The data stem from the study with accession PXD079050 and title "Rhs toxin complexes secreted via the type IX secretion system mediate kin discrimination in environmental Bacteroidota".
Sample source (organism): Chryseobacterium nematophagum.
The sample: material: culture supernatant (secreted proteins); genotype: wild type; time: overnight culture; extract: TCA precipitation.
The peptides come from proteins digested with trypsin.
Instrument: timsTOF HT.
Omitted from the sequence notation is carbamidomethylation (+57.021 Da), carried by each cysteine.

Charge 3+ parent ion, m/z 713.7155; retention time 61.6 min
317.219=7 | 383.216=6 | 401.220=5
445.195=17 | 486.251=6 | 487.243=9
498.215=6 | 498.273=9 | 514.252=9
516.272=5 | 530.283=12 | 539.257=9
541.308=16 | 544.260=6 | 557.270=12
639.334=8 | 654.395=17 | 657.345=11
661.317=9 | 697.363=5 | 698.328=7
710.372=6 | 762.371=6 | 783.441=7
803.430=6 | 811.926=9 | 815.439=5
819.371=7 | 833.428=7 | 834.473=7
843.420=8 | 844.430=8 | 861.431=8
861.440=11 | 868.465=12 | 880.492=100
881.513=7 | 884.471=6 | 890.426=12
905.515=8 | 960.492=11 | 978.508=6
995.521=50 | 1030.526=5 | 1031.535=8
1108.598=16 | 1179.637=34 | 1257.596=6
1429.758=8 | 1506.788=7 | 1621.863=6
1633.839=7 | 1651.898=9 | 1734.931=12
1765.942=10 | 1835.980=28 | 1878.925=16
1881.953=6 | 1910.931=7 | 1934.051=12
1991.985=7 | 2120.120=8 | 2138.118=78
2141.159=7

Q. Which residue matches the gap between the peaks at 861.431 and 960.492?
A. Delta = 99.061; match: valine (V) (residue mass 99.068).

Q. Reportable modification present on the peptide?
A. Yes. On the peptide: deamidation on N12.

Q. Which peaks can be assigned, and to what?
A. 317.219 [y3], 541.308 [y5], 654.395 [y6], 783.441 [y7], 880.492 [y8], 995.521 [y9], 1108.598 [y10], 1179.637 [y11], 1506.788 [y14], 1621.863 [y15], 1734.931 [y16], 1835.980 [y17], 861.431 [b8], 960.492 [b9], 1031.535 [b10], 383.216 [y7-H2O++], 978.508 [y9-NH3], 843.420 [b8-H2O], 445.195 [TIDD internal], 844.430 [b8-H2O M+1]

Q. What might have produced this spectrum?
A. FGVTIDDLVALN(deam)PELSHGLK 99%

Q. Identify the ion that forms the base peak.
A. Ion y8 is the peak at m/z 880.492: the last 8 residues (PELSHGLK), charge 1+.

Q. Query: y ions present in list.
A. y3, y5, y6, y7, y8, y9, y10, y11, y14, y15, y16 and y17.

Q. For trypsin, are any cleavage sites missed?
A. No site was missed.